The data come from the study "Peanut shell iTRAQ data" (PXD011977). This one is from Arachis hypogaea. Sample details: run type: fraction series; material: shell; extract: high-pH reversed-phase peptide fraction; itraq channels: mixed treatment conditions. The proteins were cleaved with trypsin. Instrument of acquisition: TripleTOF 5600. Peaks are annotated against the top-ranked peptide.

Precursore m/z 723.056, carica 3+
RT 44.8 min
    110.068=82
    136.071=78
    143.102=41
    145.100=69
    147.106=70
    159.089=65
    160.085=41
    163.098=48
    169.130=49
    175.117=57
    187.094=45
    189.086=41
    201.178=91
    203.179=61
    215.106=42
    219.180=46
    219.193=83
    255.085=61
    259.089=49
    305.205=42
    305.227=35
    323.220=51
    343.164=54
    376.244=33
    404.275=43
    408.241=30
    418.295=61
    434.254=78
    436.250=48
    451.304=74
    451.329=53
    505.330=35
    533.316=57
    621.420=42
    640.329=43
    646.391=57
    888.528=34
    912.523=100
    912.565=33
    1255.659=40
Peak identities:
y1: 175.117
y6²⁺: 408.241
y7: 912.523
y10²⁺: 640.329
b1: 434.254
b2: 533.316
b5: 888.528
b8: 1255.659
a2: 505.330
immonium H: 110.068
immonium W: 159.089
Proposed sequence: [iTRAQ8plex]-EVLLEDHDPVWLELR
Reliability: 90%
Theoretical neutral mass: 2166.1628 Da; Intensity explained: 29%; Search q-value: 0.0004; Residues whose order the peaks leave open: L3-E5, D6-D8, V10-L14